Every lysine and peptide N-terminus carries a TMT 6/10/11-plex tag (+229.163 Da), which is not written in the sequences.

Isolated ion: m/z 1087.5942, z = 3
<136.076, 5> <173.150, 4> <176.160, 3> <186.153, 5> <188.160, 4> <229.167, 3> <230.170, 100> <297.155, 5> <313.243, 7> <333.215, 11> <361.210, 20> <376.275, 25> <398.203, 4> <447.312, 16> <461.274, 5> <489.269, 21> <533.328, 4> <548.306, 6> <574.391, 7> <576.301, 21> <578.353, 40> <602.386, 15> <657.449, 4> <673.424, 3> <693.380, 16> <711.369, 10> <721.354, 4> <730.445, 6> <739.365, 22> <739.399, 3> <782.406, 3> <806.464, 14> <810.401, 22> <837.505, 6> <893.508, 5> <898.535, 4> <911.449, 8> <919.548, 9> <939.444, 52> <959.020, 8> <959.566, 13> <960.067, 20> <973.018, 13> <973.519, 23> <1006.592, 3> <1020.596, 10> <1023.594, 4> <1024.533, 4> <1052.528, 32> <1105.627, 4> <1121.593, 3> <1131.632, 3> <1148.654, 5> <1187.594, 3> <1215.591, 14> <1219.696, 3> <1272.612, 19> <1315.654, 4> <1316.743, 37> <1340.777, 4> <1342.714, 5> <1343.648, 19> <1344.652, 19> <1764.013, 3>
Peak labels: 376.275 is y1; 447.312 is y2; 578.353 is y3; 693.380 is y4; 806.464 is y5; 919.548 is y6; 1020.596 is y7; 1148.654 is y8; 1219.696 is y9; 1316.743 is y10; 837.505 is y11²⁺; 959.566 is y13²⁺; 1023.594 is y15²⁺; 361.210 is b1; 489.269 is b2; 576.301 is b3; 739.365 is b4; 810.401 is b5; 939.444 is b6; 1052.528 is b7; 1215.591 is b8; 1272.612 is b9; 1343.648 is b10; 973.018 is b13²⁺; 1131.632 is y8-NH3; 721.354 is b4-H2O; 333.215 is a1; 461.274 is a2; 548.306 is a3; 711.369 is a4; 782.406 is a5; 911.449 is a6; 1024.533 is a7; 1187.594 is a8; 1315.654 is a10; 297.155 is int PAQ; 398.203 is int PAQT; 602.386 is int PFK; 673.424 is int APFK; 898.535 is int PFKPAQ; 136.076 is imm(Y); 230.170 is intact tag; 960.067 is y13²⁺ 13C; 973.519 is b13²⁺ 13C; 1344.652 is b10 13C
Candidate peptides:
- MQSYAELYGAPFKPAQTLLDMAK, very strong
Modified residues: only the fixed ones
Molecular formula: C141[13C]12H241N30[15N]3O40S2
Monoisotopic mass: 3259.7594 Da
Error: +0.4 ppm
Cleavages seen: 21 of 22
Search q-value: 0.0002
Organism: Drosophila melanogaster
Residues the ladder does not order: P11-F12

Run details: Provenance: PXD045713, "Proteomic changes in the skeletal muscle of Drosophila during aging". The sample analysed here came from Drosophila melanogaster. Sample details: run type: fraction series; strain: w1118; material: thorax (skeletal muscle), male; mixed conditions: age 1 week and 8 weeks; fraction: 11. Proteins were subjected to digestion with trypsin. Data were collected with HCD fragmentation on Orbitrap Fusion.